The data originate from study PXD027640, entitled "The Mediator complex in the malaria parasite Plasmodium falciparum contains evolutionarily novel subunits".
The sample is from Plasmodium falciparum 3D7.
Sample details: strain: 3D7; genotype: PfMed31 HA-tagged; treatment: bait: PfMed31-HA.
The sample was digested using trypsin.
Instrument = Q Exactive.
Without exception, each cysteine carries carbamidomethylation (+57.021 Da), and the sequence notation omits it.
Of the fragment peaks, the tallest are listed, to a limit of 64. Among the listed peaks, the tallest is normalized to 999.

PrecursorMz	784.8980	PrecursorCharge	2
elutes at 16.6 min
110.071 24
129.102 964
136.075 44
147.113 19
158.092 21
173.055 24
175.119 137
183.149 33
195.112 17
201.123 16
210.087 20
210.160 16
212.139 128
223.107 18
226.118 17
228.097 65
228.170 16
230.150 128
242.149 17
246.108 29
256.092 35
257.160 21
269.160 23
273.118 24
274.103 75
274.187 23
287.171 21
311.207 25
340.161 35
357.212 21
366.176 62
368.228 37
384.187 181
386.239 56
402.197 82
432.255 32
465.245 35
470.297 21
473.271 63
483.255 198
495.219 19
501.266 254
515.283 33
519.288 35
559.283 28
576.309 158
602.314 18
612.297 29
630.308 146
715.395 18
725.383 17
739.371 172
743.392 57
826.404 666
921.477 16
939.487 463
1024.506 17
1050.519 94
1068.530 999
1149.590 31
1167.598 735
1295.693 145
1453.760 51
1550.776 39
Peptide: DGTKVEISYGSGTVR
Est. probability: 99%
Not ruled out: none found
Modified residues: none | Elemental formula: C66H109N19O25 | Calculated mass: 1567.7842 Da | Intensity explained: 77% | Backbone bonds with an ion: 13 of 14 | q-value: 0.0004 | Source protein: Plasmepsin IV (PMIV, Q8IM16) | Location: 190-204 | Organism: Plasmodium falciparum | Order taken from the database: G12-T13
Fragment assignments:
136.075	imm(Y)
158.092	y1-NH3
173.055	b2
175.119	y1
201.123	int IS
212.139	int TK-H2O
228.170	int KV
230.150	int TK
246.108	a3
256.092	b3-H2O
257.160	y2-NH3
269.160	int GTK-H2O
274.103	b3
274.187	y2
287.171	int GTK
357.212	int KVE
384.187	b4-H2O
386.239	int GTKV
402.197	b4
432.255	y4
470.297	int KVEI
473.271	a5
483.255	b5-H2O
501.266	b5
519.288	y5
559.283	y6-NH3
576.309	y6
602.314	a6
612.297	b6-H2O
630.308	b6
715.395	a7
725.383	b7-H2O
739.371	y7
743.392	b7
826.404	y8
921.477	y9-H2O
939.487	y9
1068.530	y10
1149.590	y11-H2O
1167.598	y11
1295.693	y12
1453.760	y14